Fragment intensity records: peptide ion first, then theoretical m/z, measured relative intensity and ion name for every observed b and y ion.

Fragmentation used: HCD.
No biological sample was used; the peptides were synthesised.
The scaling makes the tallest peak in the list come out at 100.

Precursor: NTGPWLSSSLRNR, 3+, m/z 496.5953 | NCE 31
175.119|17.53 "y1"
216.098|16.75 "b2"
289.162|1.68 "y2"
366.709|2.29 "y6^2"
410.225|22.11 "y7^2"
466.767|31.84 "y8^2"
559.807|25.46 "y9^2"
608.333|62.79 "y10^2"
636.844|100.00 "y11^2"
657.333|4.01 "b12^2"
687.368|13.56 "y12^2"
732.411|5.72 "y6"
819.443|1.61 "y7"

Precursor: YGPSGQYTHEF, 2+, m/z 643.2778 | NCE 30
166.086|2.44 "y1"
221.092|9.88 "b2"
295.129|2.13 "y2"
318.145|0.97 "b3"
405.177|2.22 "b4"
432.188|14.20 "y3"
462.198|1.31 "b5"
484.709|0.92 "y8^2"
496.217|1.26 "b9^2"
533.235|100.00 "y4"
560.738|2.18 "b10^2"
561.746|26.95 "y10^2"
590.257|2.11 "b6"
696.299|12.93 "y5"
753.320|1.55 "b7"
824.357|4.39 "y6"
881.379|22.40 "y7"
968.411|25.56 "y8"
991.427|2.08 "b9"
1065.464|10.65 "y9"
1122.485|14.45 "y10"

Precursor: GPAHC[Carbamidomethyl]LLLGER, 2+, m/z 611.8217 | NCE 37
155.081|28.71 "b2"
175.119|30.52 "y1"
226.119|8.20 "b3"
294.179|0.92 "y5^2"
304.162|2.29 "y2"
361.183|17.91 "y3"
363.178|13.10 "b4"
474.267|20.03 "y4"
499.266|43.31 "y8^2"
523.208|6.53 "b5"
534.785|2.05 "y9^2"
583.311|5.46 "y10^2"
587.351|26.05 "y5"
636.292|6.16 "b6"
700.435|47.19 "y6"
749.376|4.39 "b7"
860.466|100.00 "y7"
862.460|2.20 "b8"
997.525|25.61 "y8"
1048.524|1.18 "b10"
1068.562|26.34 "y9"

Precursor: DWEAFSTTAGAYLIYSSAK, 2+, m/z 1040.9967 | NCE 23
302.114|23.12 "b2"
305.182|8.33 "y3"
392.214|22.90 "y4"
431.156|31.03 "b3"
502.193|43.55 "b4"
555.277|33.67 "y5"
649.262|38.55 "b5"
668.361|12.07 "y6"
736.294|18.95 "b6"
781.445|15.34 "y7"
837.341|3.47 "b7"
890.444|12.43 "y17^2"
938.389|7.52 "b8"
944.509|29.64 "y8"
1009.426|14.67 "b9"
1015.546|16.87 "y9"
1066.448|2.49 "b10"
1072.567|100.00 "y10"
1137.485|6.88 "b11"
1143.604|58.50 "y11"
1244.652|34.18 "y12"
1300.548|2.38 "b12"
1345.700|29.49 "y13"
1413.632|3.40 "b13"
1432.732|47.90 "y14"
1579.800|15.88 "y15"
1650.837|9.50 "y16"

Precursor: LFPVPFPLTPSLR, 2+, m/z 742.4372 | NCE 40
175.119|58.20 "y1"
261.160|64.99 "b2"
288.203|3.92 "y2"
358.213|17.97 "b3"
392.240|32.74 "y7^2"
457.281|7.28 "b4"
465.774|7.08 "y8^2"
472.288|19.34 "y4"
573.336|23.91 "y5"
686.420|7.87 "y6"
783.472|87.65 "y7"
930.541|11.71 "y8"
1027.594|100.00 "y9"
1126.662|5.64 "y10"
1223.715|12.14 "y11"

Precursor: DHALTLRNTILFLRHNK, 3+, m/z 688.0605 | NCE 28
147.113|34.86 "y1"
253.093|67.77 "b2"
261.156|5.62 "y2"
324.130|34.86 "b3"
398.215|3.53 "y3"
407.738|4.39 "y6^2"
437.214|7.23 "b4"
461.249|4.22 "b8^2"
464.280|4.72 "y7^2"
511.773|31.30 "b9^2"
520.822|4.93 "y8^2"
538.262|4.26 "b5"
554.316|12.67 "y4"
568.315|15.04 "b10^2"
624.857|10.96 "b11^2"
667.400|14.64 "y5"
698.391|7.45 "b12^2"
813.484|29.96 "y13^2"
814.468|22.95 "y6"
832.983|12.90 "b14^2"
870.026|48.88 "y14^2"
901.513|10.73 "b15^2"
905.544|100.00 "y15^2"
927.552|19.31 "y7"
958.534|10.18 "b16^2"

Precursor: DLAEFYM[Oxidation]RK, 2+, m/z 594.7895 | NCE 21
147.113|7.38 "y1"
229.118|45.46 "b2"
300.155|29.76 "b3"
303.214|8.72 "y2"
380.694|2.57 "y5^2"
429.198|26.56 "b4"
445.215|20.65 "y6^2"
450.249|11.98 "y3"
480.734|95.07 "y7^2"
537.276|100.00 "y8^2"
576.266|11.27 "b5"
613.313|36.13 "y4"
760.381|55.62 "y5"
889.424|34.59 "y6"
960.461|40.53 "y7"
1042.466|9.19 "b8"

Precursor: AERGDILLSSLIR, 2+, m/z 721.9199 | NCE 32
175.119|98.39 "y1"
201.087|15.47 "b2"
288.203|8.88 "y2"
357.188|28.30 "b3"
378.206|5.05 "b7^2"
401.287|5.49 "y3"
414.210|5.44 "b4"
434.748|13.92 "b8^2"
478.264|4.64 "b9^2"
488.319|9.83 "y4"
521.780|2.65 "b10^2"
529.237|82.03 "b5"
575.351|36.40 "y5"
621.880|100.00 "y11^2"
642.321|11.08 "b6"
686.401|4.20 "y12^2"
688.435|38.62 "y6"
755.405|30.00 "b7"
801.519|50.20 "y7"
868.489|19.40 "b8"
914.603|88.23 "y8"
955.521|10.57 "b9"
1029.630|11.73 "y9"
1042.553|20.32 "b10"
1086.652|61.13 "y10"
1155.637|41.28 "b11"
1268.721|31.59 "b12"

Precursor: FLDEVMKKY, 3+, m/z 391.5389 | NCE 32
182.081|37.48 "y1"
261.160|20.56 "b2"
285.159|5.91 "y4^2"
310.176|100.00 "y2"
334.694|8.92 "y5^2"
376.187|12.39 "b3"
399.215|14.53 "y6^2"
438.271|60.25 "y3"
456.728|39.84 "y7^2"
505.229|4.60 "b4"
513.270|22.64 "y8^2"
569.312|67.58 "y4"
668.380|41.48 "y5"
797.423|23.66 "y6"
912.450|32.86 "y7"

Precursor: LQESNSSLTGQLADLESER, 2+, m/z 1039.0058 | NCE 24
175.119|17.19 "y1"
242.150|54.49 "b2"
304.162|6.41 "y2"
371.193|32.71 "b3"
391.194|54.74 "y3"
458.225|8.09 "b4"
520.236|31.30 "y4"
572.267|8.00 "b5"
633.320|39.45 "y5"
659.299|17.02 "b6"
746.332|6.85 "b7"
748.347|61.77 "y6"
819.384|75.24 "y7"
859.416|17.16 "b8"
918.435|15.94 "y17^2"
932.468|59.08 "y8"
960.463|12.79 "b9"
982.464|8.97 "y18^2"
1017.485|14.05 "b10"
1060.527|14.17 "y9"
1117.548|100.00 "y10"
1145.543|11.90 "b11"
1218.596|94.68 "y11"
1258.627|17.09 "b12"
1329.664|9.41 "b13"
1331.680|33.28 "y12"
1418.712|26.44 "y13"
1505.744|19.38 "y14"
1619.787|13.29 "y15"
1706.819|14.83 "y16"
1835.862|8.23 "y17"

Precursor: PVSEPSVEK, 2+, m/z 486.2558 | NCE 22
147.113|7.37 "y1"
197.128|51.95 "b2"
284.160|3.51 "b3"
413.203|10.29 "b4"
437.729|1.80 "y8^2"
559.309|22.74 "y5"
688.351|4.79 "y6"
696.356|2.29 "b7"
775.383|100.00 "y7"
825.399|4.60 "b8"
874.452|11.88 "y8"

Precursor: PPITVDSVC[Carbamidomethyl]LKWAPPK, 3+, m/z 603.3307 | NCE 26
147.113|4.84 "y1"
171.113|1.76 "y3^2"
244.166|46.19 "y2"
308.197|4.52 "b3"
341.218|62.89 "y3"
412.255|10.52 "y4"
500.276|13.95 "y8^2"
508.313|3.13 "b5"
593.326|24.78 "y10^2"
598.335|27.22 "y5"
623.340|20.61 "b6"
650.840|10.74 "y11^2"
698.868|13.17 "b12^2"
700.374|14.31 "y12^2"
710.372|14.00 "b7"
726.430|15.80 "y6"
734.387|100.00 "b13^2"
750.898|55.27 "y13^2"
782.913|34.20 "b14^2"
807.440|22.69 "y14^2"
809.440|19.69 "b8"
839.514|10.51 "y7"
855.966|58.06 "y15^2"
969.471|11.98 "b9"
999.544|15.09 "y8"
1082.555|15.09 "b10"